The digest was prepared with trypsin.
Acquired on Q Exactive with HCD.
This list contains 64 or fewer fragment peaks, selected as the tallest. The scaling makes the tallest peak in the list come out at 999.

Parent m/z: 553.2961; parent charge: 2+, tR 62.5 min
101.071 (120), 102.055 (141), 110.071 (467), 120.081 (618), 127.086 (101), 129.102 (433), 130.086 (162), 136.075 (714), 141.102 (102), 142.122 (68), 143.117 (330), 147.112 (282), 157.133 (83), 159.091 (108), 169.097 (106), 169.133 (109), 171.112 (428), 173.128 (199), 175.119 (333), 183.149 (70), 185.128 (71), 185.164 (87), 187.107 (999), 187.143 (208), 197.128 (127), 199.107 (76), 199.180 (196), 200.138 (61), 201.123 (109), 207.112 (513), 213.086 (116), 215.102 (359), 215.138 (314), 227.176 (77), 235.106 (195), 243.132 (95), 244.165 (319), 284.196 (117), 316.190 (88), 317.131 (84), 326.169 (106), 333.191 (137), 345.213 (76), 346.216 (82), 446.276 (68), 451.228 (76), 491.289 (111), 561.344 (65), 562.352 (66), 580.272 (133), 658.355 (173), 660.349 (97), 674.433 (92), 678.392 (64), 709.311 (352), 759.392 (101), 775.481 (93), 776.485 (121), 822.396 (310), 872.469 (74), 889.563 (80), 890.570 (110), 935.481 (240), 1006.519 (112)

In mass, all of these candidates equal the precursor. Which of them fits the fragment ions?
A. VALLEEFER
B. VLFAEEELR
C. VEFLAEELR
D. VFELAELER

A

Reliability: very high, 99%
Interpreted peaks:
102.055: imm. E
120.081: imm. F
143.117: a2
171.112: b2
175.119: y1
284.196: b3
451.228: y3
580.272: y4
709.311: y5
822.396: y6
935.481: y7
1006.519: y8